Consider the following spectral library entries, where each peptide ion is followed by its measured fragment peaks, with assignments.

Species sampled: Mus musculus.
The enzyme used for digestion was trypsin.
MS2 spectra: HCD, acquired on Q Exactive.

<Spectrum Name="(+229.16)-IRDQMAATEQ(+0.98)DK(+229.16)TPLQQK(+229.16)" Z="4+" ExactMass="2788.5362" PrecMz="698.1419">
<Mz>176.159 183.149 230.170 262.184 271.702 307.695 371.724 376.276 423.247 437.245 458.766 472.763 487.308 504.335 508.282 549.798 597.356 614.381 615.364 616.328 616.663 623.327 632.394 641.012 650.014 650.921 651.423 687.846 694.139 725.415 745.363 745.471 745.863 842.529 856.457 872.802 873.473 878.479 924.006 1489.710</Mz>
<relInt>71 103 1000 161 155 410 94 381 109 115 127 166 91 254 125 80 106 188 127 78 129 114 234 109 83 210 229 73 113 173 171 89 215 381 80 70 75 139 70 77</relInt>
<annotation>"" "" "cleaved tag" "" "" "b3 2+" "b4 2+" "y1" "" "b5 2+" "" "b6 2+" "y2-NH3" "y2" "b7 2+" "b8-H2O 2+" "b3-NH3" "b3" "y3-NH3" "b12 3+" "b12 3+ isotope" "b9 2+" "y3" "" "b13 3+" "y7 2+" "y7 2+ isotope" "b10 2+" "" "b4-NH3" "b11 2+" "y4" "b11 2+ isotope" "y5" "b5-NH3" "" "b5" "" "" "b11"</annotation>
</Spectrum>
Certainty: secure